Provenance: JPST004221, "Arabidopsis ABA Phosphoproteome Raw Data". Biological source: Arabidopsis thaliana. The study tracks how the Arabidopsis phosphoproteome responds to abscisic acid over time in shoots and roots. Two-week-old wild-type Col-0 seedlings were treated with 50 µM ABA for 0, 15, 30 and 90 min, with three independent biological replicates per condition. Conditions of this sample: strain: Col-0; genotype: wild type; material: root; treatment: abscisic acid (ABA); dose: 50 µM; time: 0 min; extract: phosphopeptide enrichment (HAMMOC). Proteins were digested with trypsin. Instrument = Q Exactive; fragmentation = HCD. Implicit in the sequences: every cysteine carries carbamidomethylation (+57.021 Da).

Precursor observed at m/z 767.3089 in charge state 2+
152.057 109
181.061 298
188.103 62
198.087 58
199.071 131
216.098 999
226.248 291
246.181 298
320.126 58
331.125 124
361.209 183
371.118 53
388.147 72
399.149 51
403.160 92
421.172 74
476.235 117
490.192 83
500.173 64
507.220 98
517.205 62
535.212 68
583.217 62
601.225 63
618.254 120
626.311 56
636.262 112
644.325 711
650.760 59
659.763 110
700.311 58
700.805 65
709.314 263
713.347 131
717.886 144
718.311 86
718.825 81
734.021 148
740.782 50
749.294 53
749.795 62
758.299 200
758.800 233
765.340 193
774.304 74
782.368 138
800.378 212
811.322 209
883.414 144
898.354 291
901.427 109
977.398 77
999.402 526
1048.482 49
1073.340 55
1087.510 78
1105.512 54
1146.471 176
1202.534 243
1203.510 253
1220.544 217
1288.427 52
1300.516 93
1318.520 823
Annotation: y2+ 246.181, y4+ 618.254, y9+ 1318.520, y9++ 659.763, b2+ 216.098, b9+ 1288.427, y4-NH3+ 601.225, y9-H3PO4+ 1220.544, y9-H2O+ 1300.516, y9-H2O++ 650.760, b2-H2O+ 198.087, b2-NH3+ 199.071, b7-H2O+ 898.354, a2+ 188.103, parent-H2O++ 758.299, parent-NH3++ 758.800
Ranking:
1. SQICLS[Phospho]FY[Phospho]EVK (confidence 90%)
Monoisotopic mass: 1532.6024 Da
Error: +0.6 ppm
Intensity explained: 37%
Bond coverage: 3 of 10
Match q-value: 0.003
Precursor neutral mass: 1532.603 Da